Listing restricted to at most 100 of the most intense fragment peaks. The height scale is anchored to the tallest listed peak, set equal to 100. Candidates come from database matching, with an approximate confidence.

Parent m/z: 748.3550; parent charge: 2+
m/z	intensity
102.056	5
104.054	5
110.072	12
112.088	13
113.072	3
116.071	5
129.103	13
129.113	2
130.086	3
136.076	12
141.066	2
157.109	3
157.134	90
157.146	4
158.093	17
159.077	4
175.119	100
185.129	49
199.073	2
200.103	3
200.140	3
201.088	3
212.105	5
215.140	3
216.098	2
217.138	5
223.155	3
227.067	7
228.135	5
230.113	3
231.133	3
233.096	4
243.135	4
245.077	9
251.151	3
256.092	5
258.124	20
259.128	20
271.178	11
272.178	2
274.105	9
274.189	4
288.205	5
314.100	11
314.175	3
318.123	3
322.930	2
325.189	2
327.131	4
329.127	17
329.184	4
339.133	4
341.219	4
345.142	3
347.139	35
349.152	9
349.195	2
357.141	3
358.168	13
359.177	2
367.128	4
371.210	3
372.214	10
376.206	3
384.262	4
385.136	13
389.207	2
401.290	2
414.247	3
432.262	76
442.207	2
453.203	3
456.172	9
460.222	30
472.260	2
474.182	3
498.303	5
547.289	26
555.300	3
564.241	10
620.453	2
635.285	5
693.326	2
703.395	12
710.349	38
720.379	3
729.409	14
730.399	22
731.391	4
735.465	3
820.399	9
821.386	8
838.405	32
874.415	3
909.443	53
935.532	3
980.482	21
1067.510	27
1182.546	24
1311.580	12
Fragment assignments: y1 +R (175.119), y2 +V (274.189), y4 +GT (432.262), y5 +D (547.289), y6 +Y (710.349), y7 +Q (838.405), y8 +A (909.443), y9 +A (980.482), y10 +S (1067.510), y11 +D (1182.546), y12 +E (1311.580), b2 +AL (185.129), b3 +E (314.175), y1-H2O (157.109), y1-NH3 (158.093), y4-H2O (414.247), y6-NH3 (693.326), y7-H2O (820.399), y7-NH3 (821.386), a2 (157.134), internal SA-H2O (141.066), internal SA (159.077), internal AQ (200.103), internal SAA-H2O (212.105), internal LE-CO (215.140), internal ED-H2O (227.067), internal SAA (230.113), internal LE (243.135), internal ED (245.077), internal DSA-H2O (256.092), internal DSA (274.105), internal DSAA (345.142), imm(E) (102.056), imm(R-NH3) (112.088), imm(R) (129.113), imm(Y) (136.076)
Possible peptides: {"ALEDSAAQYDGTVR": "99%"}
Modified residues: none; Calculated mass: 1494.6951 Da; Mass error: +0.3 ppm; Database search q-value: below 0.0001; Order not shown by the fragments: A1-L2, G11-T12

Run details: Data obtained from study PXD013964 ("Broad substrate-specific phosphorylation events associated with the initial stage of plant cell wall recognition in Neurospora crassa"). The material is from Neurospora crassa. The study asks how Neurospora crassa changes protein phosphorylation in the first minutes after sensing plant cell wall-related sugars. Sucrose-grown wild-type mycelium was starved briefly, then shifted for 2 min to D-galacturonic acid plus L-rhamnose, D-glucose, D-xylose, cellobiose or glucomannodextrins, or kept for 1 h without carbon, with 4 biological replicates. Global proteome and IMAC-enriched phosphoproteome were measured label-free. The sample: strain: FGSC 2489; genotype: wild type; medium: Vogel's salts, pre-grown on 2% sucrose; treatment: D-xylose; dose: 2 mM; time: 2 minute. Proteolysis was carried out with trypsin. For these measurements the instrument was Q Exactive.